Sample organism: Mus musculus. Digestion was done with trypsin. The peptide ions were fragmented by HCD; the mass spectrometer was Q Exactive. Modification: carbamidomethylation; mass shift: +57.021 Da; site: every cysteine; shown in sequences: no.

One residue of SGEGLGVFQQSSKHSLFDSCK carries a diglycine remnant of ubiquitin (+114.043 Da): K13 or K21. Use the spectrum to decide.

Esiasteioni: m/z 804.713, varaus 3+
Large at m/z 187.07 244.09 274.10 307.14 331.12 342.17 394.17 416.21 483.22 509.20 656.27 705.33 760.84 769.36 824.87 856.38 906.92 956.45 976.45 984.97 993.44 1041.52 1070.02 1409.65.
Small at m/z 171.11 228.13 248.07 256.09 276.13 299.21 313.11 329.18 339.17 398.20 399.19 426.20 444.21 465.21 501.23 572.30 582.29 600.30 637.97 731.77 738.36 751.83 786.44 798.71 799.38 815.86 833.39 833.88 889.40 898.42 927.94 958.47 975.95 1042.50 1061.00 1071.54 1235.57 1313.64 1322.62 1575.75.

Looking at y3 at 394.17, y5 at 656.27 and y7 at 856.38, the match is with K13, not with K21. Modified at K13: SGEGLGVFQQSSK[+114.0429]HSLFDSCK.

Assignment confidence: 99%
Fragment annotation: {"307.14": "y2", "394.17": "y3", "509.20": "y4", "656.27": "y5", "769.36": "y6", "856.38": "y7", "993.44": "y8", "1235.57": "y9", "1322.62": "y10", "1409.65": "y11", "705.33": "y11 2+", "833.39": "y13 2+", "906.92": "y14 2+", "956.45": "y15 2+", "984.97": "y16 2+", "1070.02": "y18 2+", "274.10": "b3", "331.12": "b4", "444.21": "b5", "501.23": "b6", "600.30": "b7", "760.84": "y12-NH3 2+", "824.87": "y13-NH3 2+", "975.95": "y16-H2O 2+", "976.45": "y16-NH3 2+", "256.09": "b3-H2O", "313.11": "b4-H2O", "426.20": "b5-H2O", "483.22": "b6-H2O", "582.29": "b7-H2O", "416.21": "a5", "572.30": "a7", "798.71": "prec-H2O 3+", "171.11": "internal GL", "187.07": "internal GE", "228.13": "internal GLG", "244.09": "internal GEG", "248.07": "internal SC", "276.13": "internal FQ"}